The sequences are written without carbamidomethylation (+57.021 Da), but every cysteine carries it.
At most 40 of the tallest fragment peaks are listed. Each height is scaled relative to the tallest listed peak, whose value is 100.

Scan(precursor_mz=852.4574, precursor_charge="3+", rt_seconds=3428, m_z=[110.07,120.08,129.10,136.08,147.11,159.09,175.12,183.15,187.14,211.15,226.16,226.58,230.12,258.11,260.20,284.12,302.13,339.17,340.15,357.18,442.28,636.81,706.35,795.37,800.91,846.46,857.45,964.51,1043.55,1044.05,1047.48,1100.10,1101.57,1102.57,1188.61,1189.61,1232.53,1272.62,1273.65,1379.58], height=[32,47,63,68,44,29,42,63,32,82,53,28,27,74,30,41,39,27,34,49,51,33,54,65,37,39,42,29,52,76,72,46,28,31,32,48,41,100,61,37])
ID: QEVLGTTIIGGTIPKPEDAPESFR
Match probability: 90%
Mods: none; Chemical formula: C113H183N29O38; Precursor mass error: +8.8 ppm; Matched intensity: 60%; Backbone bonds with an ion: 10 of 23; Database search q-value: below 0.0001; Residues whose order the peaks leave open: Q1-E2, G5-T6, T7-I8, G10-I13, P14-K15, P16-D18, A19-F23
Labelled peaks: y11 1272.62; internal-IP 211.15; y20 2+ iso1 1044.05; b2 258.11; y9 1047.48; internal-IP-CO 183.15; y6 706.35; internal-PK 226.16; y20 2+ 1043.55; b3 357.18; Imm-F 120.08; y21 2+ 1100.10; y1 175.12; y16 2+ 857.45; internal-DAP 284.12; p-H2O 3+ 846.46; y15 2+ 800.91; b3-NH3 340.15; y11 2+ 636.81; y18 2+ 964.51; b3-H2O 339.17; a2 230.12

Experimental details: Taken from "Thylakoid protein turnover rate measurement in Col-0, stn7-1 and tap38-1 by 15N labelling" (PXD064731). The material is from Arabidopsis thaliana. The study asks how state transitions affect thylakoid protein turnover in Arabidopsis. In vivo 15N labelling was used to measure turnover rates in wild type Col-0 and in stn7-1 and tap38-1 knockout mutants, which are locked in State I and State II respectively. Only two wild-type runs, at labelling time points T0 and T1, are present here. Experimental condition: strain: Col-0; genotype: wild type; treatment: 15N metabolic labelling. Protease for the digest: trypsin. Peptides were fragmented with HCD and the spectra were recorded on Orbitrap Exploris 240.